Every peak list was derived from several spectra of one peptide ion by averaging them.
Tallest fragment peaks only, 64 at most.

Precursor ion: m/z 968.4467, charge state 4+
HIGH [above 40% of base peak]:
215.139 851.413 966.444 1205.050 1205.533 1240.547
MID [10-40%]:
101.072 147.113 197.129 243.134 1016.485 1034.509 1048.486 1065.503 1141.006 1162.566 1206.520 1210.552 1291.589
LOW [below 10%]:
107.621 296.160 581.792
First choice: EIAQQQHAQQQTAGADASANNAKDDDVVDAEFEEVK - 90%
Chemical formula: C159H248N48O65
Backbone bonds with an ion: 10 of 35
Protein match: Chaperone protein DnaK (dnaK, P0A6Y8)
Protein's organism: Escherichia coli
Interpreted peaks: 101.07 = imm(Q); 147.11 = y1; 215.14 = a2; 243.13 = b2; 296.16 = b3-H2O; 581.79 = b10(2+); 851.41 = y7; 966.44 = y8; 1016.49 = b9-H2O; 1034.51 = b9; 1048.49 = y9-NH3; 1065.50 = y9; 1141.01 = y21(2+); 1162.57 = b10; 1205.05 = y23(2+); 1205.53 = y23(2+) 13C; 1240.55 = y24(2+)

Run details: The sample was obtained from Escherichia coli. Dissociation method: HCD.